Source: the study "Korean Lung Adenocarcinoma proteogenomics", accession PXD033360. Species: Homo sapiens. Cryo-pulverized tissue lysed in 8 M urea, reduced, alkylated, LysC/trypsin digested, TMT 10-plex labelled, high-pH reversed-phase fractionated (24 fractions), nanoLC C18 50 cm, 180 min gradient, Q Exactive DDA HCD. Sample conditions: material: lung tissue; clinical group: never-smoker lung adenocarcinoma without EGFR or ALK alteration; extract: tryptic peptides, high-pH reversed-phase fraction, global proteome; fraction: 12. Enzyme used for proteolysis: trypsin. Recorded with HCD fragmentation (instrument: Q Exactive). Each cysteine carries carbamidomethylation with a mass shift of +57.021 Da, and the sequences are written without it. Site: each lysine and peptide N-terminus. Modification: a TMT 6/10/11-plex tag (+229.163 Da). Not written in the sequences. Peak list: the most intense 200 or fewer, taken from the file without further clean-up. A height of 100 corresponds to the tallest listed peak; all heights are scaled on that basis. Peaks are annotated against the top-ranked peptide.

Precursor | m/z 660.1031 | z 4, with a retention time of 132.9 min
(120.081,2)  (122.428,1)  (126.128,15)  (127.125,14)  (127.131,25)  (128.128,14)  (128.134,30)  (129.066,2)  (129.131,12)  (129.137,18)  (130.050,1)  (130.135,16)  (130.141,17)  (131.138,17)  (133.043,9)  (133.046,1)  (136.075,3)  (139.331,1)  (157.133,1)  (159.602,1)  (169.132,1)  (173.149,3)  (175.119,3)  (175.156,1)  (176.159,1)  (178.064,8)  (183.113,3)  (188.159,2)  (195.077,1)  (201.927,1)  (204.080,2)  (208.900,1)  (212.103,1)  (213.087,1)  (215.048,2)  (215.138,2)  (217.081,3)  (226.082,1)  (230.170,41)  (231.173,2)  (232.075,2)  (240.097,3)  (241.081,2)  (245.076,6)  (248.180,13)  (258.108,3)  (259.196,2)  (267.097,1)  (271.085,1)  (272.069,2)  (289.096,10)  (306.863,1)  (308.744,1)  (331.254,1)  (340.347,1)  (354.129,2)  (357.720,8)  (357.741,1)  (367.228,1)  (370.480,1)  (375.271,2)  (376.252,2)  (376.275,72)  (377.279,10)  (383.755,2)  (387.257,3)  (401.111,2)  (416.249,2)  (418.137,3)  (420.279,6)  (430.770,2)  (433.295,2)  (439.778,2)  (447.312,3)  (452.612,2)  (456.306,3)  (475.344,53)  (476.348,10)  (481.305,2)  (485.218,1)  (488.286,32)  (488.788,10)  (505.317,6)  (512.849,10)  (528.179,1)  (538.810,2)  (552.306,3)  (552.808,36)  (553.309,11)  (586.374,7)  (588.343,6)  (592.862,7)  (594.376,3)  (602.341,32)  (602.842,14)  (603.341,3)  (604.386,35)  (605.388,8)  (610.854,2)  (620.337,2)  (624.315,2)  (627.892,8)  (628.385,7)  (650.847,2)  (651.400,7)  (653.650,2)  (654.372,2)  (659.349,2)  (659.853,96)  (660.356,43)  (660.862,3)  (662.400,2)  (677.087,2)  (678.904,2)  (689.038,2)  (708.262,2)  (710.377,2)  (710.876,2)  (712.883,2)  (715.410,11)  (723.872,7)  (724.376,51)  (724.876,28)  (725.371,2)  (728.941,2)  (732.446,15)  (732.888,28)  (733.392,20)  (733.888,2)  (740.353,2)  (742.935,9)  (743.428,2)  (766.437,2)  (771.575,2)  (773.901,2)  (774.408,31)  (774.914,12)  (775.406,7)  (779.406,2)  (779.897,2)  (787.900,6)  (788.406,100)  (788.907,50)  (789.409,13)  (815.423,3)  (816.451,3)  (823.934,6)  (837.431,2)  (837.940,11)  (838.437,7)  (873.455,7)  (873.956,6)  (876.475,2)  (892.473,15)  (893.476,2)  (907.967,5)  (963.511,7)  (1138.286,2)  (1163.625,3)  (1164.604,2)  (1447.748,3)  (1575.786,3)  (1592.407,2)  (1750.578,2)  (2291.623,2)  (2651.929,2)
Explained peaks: 376.275 = y(1) +K | 475.344 = y(2) +V | 604.386 = y(3) +E | 732.446 = y(4) +Q | 892.473 = y(5) +C | 963.511 = y(6) +A | 416.249 = b(1) +W | 387.257 = b(2)(2+) +K | 430.770 = b(3)(2+) +S | 488.286 = b(4)(2+) +D | 552.808 = b(5)(2+) +E | 602.341 = b(6)(2+) +V | 1447.748 = b(8) +DE | 724.376 = b(8)(2+) | 788.406 = b(9)(2+) +Q | 837.940 = b(10)(2+) +V | 873.455 = b(11)(2+) +A | 586.374 = y(3)-18 | 357.720 = y(4)-18(2+) | 650.847 = b(7)-18(2+) | 779.406 = b(9)-18(2+) | 779.897 = b(9)-17(2+) | 204.080 = int(AC-28) | 217.081 = int(DE-28) | 232.075 = int(AC) | 240.097 = int(EQ-18) | 245.076 = int(DE) | 258.108 = int(EQ) | 289.096 = int(CQ) | 418.137 = int(CQE) | 133.043 = C(cam) immonium | 230.170 = cleaved tag | 126.128 = reporter | 127.125 = reporter | 127.131 = reporter | 128.128 = reporter | 128.134 = reporter | 129.131 = reporter | 129.137 = reporter | 130.135 = reporter | 130.141 = reporter | 131.138 = reporter | 231.173 = cleaved tag 13C | 377.279 = y(1) 13C | 476.348 = y(2) 13C | 488.788 = b(4)(2+) 13C | 553.309 = b(5)(2+) 13C | 602.842 = b(6)(2+) 13C | 603.341 = b(6)(2+) 13C2 | 605.388 = y(3) 13C | 724.876 = b(8)(2+) 13C | 788.907 = b(9)(2+) 13C | 789.409 = b(9)(2+) 13C2 | 838.437 = b(10)(2+) 13C | 873.956 = b(11)(2+) 13C | 893.476 = y(5) 13C
Rank 1: WKSDEVDEQVACQEVK
Probability: 0.99
Close rivals: n/a
Chemical formula: C106[13C]12H188N25[15N]3O37S
Calculated mass: 2636.3725 Da
Precursor error: +4.1 ppm
Share of listed intensity explained: 64%
Bond coverage: 14 of 15
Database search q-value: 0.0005
Observed mass: 2636.383 Da
Order taken from the database: D7-E8